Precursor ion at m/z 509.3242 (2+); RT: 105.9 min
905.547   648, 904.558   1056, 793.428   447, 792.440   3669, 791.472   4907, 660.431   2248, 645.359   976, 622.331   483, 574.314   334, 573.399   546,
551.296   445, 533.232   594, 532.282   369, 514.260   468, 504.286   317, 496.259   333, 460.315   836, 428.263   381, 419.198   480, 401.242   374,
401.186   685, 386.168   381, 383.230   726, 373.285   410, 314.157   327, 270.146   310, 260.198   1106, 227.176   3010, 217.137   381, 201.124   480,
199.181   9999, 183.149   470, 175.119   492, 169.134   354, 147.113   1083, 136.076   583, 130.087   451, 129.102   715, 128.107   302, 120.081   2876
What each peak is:
y1 +K	147.113
y2 +L	260.198
y3 +L	373.285
y4 +S	460.315
y5 +L	573.399
y6 +S	660.431
y7 +M	791.472
y8 +L	904.558
b2 +LL	227.176
y1-H2O	129.102
y1-NH3	130.087
a2	199.181
int(SL)	201.124
int(SLSL)	401.242
int(MSLS)	419.198
Peptide: LLMSLSLLK
Conf.: firm
Modifications: none
Formula: C47H88N10O12S
Calculated monoisotopic mass: 1016.6304 Da
Error: +3.4 ppm
Bonds covered: 8 of 8
Measured neutral mass: 1016.634 Da

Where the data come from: Taxonomy: Bombyx mori. Experimental condition: material: whole animal; time: pupa, day 3 post-pupation; stage: pupa. Proteins were subjected to digestion with trypsin. Note that the data were acquired on Orbitrap Exploris 480 with HCD fragmentation.